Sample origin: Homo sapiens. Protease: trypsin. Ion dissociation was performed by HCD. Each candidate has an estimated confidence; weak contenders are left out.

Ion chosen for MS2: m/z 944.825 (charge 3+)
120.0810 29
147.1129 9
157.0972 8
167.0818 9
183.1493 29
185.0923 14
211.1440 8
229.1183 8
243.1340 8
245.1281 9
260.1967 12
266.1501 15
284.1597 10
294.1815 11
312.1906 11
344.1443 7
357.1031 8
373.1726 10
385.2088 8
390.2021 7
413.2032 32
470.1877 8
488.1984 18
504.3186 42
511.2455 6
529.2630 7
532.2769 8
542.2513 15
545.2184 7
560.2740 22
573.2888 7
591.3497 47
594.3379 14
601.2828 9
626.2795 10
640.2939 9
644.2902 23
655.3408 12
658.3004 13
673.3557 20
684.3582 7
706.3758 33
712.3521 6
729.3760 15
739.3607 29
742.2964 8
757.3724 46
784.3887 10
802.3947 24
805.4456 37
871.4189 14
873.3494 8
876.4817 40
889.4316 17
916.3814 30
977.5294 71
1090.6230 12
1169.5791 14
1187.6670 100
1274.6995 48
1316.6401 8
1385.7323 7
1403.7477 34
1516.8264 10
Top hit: LDDSGIGVPSVEFLESPITAVDSPFLK
Match probability: 0.99
Mods: none
Elemental formula: C129H202N28O43
Theoretical neutral mass: 2831.4481 Da
Bonds covered: 20 of 26
Precursor neutral mass: 2831.453 Da
Peak annotations:
| m/z | ion |
|---|---|
| 120.0810 | immonium F |
| 147.1129 | y1 |
| 157.0972 | internal GV |
| 167.0818 | internal PS-H2O |
| 183.1493 | internal PI-CO |
| 185.0923 | internal PS |
| 211.1440 | internal PI |
| 229.1183 | b2 |
| 243.1340 | internal LE |
| 245.1281 | internal PF |
| 260.1967 | y2 |
| 266.1501 | internal VPS-H2O |
| 284.1597 | internal VPS |
| 294.1815 | internal PIT-H2O |
| 312.1906 | internal PIT |
| 344.1443 | b3 |
| 373.1726 | internal DSGI |
| 390.2021 | internal EFL |
| 413.2032 | internal PSVE |
| 470.1877 | b5-H2O |
| 488.1984 | b5 |
| 504.3186 | y4 |
| 560.2740 | internal PSVEF |
| 573.2888 | a6 |
| 591.3497 | y5 |
| 594.3379 | y11++ |
| 601.2828 | b6 |
| 640.2939 | b7-H2O |
| 658.3004 | b7 |
| 673.3557 | internal PSVEFL |
| 706.3758 | y6 |
| 729.3760 | a8 |
| 739.3607 | b8-H2O |
| 757.3724 | b8 |
| 805.4456 | y7 |
| 876.4817 | y8 |
| 977.5294 | y9 |
| 1090.6230 | y10 |
| 1169.5791 | b12 |
| 1187.6670 | y11 |
| 1274.6995 | y12 |
| 1316.6401 | b13 |
| 1385.7323 | y13-H2O |
| 1403.7477 | y13 |
| 1516.8264 | y14 |